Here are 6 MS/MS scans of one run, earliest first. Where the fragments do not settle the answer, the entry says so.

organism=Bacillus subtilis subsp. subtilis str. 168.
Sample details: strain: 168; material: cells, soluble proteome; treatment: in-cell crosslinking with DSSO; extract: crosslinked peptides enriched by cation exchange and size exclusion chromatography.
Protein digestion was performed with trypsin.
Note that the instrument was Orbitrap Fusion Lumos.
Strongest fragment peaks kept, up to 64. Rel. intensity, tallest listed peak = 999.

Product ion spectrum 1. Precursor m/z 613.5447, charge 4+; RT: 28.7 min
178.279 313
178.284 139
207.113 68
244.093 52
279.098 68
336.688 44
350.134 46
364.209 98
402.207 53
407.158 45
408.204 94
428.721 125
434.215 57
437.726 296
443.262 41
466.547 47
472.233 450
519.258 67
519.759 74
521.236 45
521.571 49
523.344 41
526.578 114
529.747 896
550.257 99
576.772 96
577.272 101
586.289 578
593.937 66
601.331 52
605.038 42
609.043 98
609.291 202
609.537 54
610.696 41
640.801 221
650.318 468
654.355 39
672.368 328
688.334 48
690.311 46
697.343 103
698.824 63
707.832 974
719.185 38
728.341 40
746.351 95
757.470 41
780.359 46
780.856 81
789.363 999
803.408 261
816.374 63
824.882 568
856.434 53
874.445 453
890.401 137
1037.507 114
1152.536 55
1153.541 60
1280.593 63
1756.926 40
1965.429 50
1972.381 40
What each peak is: no ion series assigned
Proposed peptide: not identified
Neutral mass: 2450.150 Da

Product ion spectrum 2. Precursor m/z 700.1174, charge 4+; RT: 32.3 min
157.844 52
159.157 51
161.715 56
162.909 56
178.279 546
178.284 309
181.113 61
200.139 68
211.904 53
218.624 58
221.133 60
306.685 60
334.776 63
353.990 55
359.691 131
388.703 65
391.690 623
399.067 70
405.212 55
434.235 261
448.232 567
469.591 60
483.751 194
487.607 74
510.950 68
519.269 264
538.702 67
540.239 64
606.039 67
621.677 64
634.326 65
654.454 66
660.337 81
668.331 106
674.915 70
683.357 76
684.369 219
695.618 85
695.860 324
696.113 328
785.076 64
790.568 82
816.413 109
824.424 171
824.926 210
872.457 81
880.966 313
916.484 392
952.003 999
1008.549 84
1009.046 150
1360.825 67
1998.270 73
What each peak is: no ion series assigned
Proposed peptide: no peptide assigned
Neutral mass: 2796.440 Da

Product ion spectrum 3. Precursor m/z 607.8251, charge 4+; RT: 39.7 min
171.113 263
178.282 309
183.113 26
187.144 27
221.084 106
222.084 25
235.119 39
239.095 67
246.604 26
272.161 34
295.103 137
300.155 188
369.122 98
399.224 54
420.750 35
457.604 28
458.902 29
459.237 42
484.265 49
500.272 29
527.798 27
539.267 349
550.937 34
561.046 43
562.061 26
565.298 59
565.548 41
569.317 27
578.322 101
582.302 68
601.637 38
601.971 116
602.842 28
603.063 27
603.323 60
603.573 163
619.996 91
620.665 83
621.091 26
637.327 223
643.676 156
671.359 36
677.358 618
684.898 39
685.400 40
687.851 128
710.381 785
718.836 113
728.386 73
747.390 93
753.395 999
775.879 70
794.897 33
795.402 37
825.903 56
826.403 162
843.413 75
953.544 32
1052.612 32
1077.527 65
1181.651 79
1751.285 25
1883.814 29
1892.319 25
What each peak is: no ion series assigned
Proposed peptide: none found
Neutral mass: 2427.271 Da

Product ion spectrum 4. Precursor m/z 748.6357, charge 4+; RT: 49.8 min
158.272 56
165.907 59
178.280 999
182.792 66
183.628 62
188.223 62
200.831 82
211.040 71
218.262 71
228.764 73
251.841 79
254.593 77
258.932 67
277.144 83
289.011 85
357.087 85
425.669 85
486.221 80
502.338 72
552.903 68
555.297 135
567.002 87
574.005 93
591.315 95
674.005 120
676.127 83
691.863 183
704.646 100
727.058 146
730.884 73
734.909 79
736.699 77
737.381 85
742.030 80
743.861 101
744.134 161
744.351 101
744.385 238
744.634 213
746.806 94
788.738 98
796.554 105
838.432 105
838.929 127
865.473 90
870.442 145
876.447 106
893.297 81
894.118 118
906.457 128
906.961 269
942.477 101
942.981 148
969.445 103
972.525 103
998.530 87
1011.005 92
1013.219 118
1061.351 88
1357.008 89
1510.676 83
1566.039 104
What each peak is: no ion series assigned
Proposed peptide: unassigned
Neutral mass: 2990.514 Da

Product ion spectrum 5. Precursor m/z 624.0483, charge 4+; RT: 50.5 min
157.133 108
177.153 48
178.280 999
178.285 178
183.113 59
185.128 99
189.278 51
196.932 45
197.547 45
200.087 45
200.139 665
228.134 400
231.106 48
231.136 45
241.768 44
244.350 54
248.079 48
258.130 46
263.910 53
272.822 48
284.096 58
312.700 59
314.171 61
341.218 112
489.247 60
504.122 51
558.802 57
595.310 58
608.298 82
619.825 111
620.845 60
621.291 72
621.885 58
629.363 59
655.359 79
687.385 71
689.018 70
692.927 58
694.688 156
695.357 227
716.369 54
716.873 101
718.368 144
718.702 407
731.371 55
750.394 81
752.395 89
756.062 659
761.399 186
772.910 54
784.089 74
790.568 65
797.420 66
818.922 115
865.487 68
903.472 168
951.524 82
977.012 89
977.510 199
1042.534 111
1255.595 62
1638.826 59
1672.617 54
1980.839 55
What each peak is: no ion series assigned
Proposed peptide: none found
Neutral mass: 2492.164 Da

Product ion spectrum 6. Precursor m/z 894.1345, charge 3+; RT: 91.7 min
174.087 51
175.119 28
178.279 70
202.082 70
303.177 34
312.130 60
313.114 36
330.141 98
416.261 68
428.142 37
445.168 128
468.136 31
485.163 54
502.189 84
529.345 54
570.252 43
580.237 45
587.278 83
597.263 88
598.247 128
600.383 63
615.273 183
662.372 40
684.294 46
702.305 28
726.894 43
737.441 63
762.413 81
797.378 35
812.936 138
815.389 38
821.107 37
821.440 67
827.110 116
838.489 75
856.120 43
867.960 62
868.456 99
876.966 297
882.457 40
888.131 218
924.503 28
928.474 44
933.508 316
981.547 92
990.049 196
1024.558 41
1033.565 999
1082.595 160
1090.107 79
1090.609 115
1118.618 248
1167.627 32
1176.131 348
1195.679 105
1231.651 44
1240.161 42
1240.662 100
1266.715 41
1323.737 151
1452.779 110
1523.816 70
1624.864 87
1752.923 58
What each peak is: no ion series assigned
Proposed peptide: none found
Neutral mass: 2679.382 Da